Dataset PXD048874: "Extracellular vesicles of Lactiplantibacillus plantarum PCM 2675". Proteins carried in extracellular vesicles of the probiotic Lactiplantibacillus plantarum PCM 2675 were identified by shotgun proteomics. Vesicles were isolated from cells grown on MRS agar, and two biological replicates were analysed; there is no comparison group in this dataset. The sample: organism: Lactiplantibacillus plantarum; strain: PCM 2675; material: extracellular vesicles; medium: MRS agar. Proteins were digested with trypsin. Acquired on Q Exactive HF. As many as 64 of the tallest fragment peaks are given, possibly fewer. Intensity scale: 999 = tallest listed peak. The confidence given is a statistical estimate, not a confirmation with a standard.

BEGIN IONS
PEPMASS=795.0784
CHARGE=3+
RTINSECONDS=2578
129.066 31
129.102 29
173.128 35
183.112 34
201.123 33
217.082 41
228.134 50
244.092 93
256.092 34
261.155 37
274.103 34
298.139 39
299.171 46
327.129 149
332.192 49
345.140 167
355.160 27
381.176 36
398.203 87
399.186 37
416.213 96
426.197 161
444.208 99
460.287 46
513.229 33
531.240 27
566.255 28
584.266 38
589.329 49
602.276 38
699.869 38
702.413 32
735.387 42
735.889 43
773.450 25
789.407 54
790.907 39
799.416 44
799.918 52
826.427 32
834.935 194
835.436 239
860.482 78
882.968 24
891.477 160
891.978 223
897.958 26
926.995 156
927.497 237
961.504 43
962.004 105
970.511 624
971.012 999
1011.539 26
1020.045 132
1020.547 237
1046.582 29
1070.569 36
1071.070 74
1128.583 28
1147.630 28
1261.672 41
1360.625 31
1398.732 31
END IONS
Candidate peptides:
1. AGDTVSAIAQAHNTSVSAIEKANK [almost certain, 99%]
Measured neutral mass: 2382.213 Da
Residues the ladder does not order: A1-G2, S15-V16, N23-K24
Fragment ions: 261.155 y2, 332.192 y3, 460.287 y4, 589.329 y5, 702.413 y6, 773.450 y7, 860.482 y8, 1046.582 y10, 1147.630 y11, 1261.672 y12, 1398.732 y13, 699.869 y13^2, 735.387 y14^2, 799.416 y15^2, 834.935 y16^2, 891.477 y17^2, 926.995 y18^2, 970.511 y19^2, 1020.045 y20^2, 1070.569 y21^2, 129.066 b2, 244.092 b3, 345.140 b4, 444.208 b5, 531.240 b6, 602.276 b7, 897.958 b19^2, 129.102 y1-H2O, 790.907 y15-NH3^2, 826.427 y16-NH3^2, 882.968 y17-NH3^2, 961.504 y19-H2O^2, 962.004 y19-NH3^2, 1011.539 y20-NH3^2, 327.129 b4-H2O, 426.197 b5-H2O, 513.229 b6-H2O, 584.266 b7-H2O, 416.213 a5, 789.407 parent-NH3^3, 173.128 internal-TV-CO, 183.112 internal-TV-H2O, 201.123 internal-TV, 217.082 internal-DT, 256.092 internal-GDT-H2O, 274.103 internal-GDT, 735.889 y14^2 iso1, 799.918 y15^2 iso1, 835.436 y16^2 iso1, 891.978 y17^2 iso1, 927.497 y18^2 iso1, 971.012 y19^2 iso1, 1020.547 y20^2 iso1, 1071.070 y21^2 iso1